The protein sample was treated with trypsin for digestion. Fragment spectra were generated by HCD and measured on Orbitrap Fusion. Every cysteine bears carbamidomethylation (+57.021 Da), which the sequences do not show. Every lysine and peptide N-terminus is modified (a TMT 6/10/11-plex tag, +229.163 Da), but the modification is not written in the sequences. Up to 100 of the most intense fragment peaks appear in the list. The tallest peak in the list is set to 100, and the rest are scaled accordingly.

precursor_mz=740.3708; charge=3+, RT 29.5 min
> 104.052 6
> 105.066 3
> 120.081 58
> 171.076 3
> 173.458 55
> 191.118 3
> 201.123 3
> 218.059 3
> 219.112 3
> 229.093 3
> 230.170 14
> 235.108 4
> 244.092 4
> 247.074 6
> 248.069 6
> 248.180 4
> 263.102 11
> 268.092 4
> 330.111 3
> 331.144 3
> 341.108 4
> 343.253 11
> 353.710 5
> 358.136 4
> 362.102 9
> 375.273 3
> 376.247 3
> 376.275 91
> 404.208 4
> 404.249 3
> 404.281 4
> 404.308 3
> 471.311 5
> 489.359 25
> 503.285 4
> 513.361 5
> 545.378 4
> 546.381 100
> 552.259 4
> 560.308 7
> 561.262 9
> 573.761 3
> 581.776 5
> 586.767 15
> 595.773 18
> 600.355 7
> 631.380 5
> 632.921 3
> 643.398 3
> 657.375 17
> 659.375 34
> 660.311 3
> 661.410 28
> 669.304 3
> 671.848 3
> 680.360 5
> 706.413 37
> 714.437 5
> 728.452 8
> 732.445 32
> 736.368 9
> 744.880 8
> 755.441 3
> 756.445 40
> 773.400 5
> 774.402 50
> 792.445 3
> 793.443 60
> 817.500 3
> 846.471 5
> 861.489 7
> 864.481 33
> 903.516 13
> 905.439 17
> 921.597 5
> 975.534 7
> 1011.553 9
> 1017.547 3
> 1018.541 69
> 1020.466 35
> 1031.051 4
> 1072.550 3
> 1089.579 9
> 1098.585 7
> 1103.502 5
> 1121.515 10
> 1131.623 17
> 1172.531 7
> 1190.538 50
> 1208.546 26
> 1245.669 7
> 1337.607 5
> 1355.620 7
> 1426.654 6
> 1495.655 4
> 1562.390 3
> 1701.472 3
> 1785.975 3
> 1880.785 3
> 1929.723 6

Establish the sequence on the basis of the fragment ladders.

A neutral mass of 2218.091 Da follows from the precursor at m/z 740.3708 with charge 3+.

y series, read from the C-terminus, starting from water plus a proton (19.018):
y1 376.275: +357.257 = K(+229.16)
y2 489.359: +113.084 = L/I
y3 546.381: +57.022 = G
y4 706.413: +160.032 = C(+57.02)
y5 793.443: +87.030 = S
y6 864.481: +71.038 = A
y7 1011.553: +147.072 = F
y8 1098.585: +87.032 = S
Remaining mass between the last y ion and MH+: 1120.51 = a gap, left open

b ladder, starting at 1.007 for a proton, read from the N-terminus:
b1 343.253: +342.246 = L/I with the terminal +229.16
b2 503.285: +160.032 = C(+57.02)
b3 560.308: +57.023 = G
b4 659.375: +99.067 = V
b5 774.402: +115.027 = D
b6 905.439: +131.037 = M
b7 1020.466: +115.027 = D
b8 1121.515: +101.049 = T
b9 1208.546: +87.031 = S
b10 1355.620: +147.074 = F
b11 1426.654: +71.034 = A

The spectrum is assigned to LCGVDMDTSFASCGLK, calculated mass 2218.084 Da. Caveat: nothing in these steps tells L from I.

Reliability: 0.99
Fragment matches:
ion	m/z
M immonium	104.05
F immonium	120.08
FA-CO internal	191.12
CG internal	218.06
FA internal	219.11
cleaved tag	230.17
SF internal	235.11
DM internal	247.07
SC internal	248.07
CGL internal	331.14
b1	343.25
y4^2	353.71
DMD internal	362.10
y1	376.28
y2	489.36
b2	503.29
y3	546.38
b3	560.31
a4	631.38
b4	659.38
y4	706.41
b5	774.40
y5	793.44
y6-H2O	846.47
y6	864.48
b6	905.44
y7	1011.55
b7	1020.47
y8	1098.59
b8-H2O	1103.50
b8	1121.52
b9-H2O	1190.54
b9	1208.55
b10-H2O	1337.61
b10	1355.62
b11	1426.65